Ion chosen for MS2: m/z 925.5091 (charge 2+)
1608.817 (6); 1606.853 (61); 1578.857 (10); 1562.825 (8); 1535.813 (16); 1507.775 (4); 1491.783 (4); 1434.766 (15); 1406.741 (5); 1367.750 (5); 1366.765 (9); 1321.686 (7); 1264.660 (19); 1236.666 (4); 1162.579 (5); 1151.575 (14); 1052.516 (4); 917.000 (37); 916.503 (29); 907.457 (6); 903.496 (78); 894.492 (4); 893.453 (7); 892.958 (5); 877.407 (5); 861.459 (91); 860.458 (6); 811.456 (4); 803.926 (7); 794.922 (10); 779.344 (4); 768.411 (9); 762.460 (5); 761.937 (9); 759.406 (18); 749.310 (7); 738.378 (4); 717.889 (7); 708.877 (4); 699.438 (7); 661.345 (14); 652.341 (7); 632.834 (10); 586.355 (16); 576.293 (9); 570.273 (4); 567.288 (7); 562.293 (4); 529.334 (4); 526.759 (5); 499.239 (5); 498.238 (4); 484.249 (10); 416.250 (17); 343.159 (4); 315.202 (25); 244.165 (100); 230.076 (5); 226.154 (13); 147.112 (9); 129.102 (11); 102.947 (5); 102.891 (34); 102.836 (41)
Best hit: TPERPAGQQSVIGLTAPK [99%]
Mods: none
Molecular formula: C80H136N24O26
Explained intensity: 60%
Observed mass: 1849.004 Da
Annotation: {"y1": 147.112, "y2": 244.165, "y3": 315.202, "y4": 416.250, "y5": 529.334, "y6": 586.355, "y7": 699.438, "y14": 1366.765, "y15(2+)": 761.937, "b4": 484.249, "b6": 652.341, "b10": 1052.516, "b10(2+)": 526.759, "b11": 1151.575, "b11(2+)": 576.293, "b12": 1264.660, "b12(2+)": 632.834, "b13": 1321.686, "b13(2+)": 661.345, "b14": 1434.766, "b14(2+)": 717.889, "b15": 1535.813, "b15(2+)": 768.411, "b16": 1606.853, "b16(2+)": 803.926, "y1-18": 129.102, "y2-18": 226.154, "b11-18(2+)": 567.288, "b14-18(2+)": 708.877, "b15-18(2+)": 759.406, "b16-18(2+)": 794.922, "a12": 1236.666, "a16": 1578.857, "prec-18(2+)": 916.503, "prec-17(2+)": 917.000}

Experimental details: Proteolysis: trypsin. Which instrument and fragmentation? Orbitrap Exploris 480 and HCD.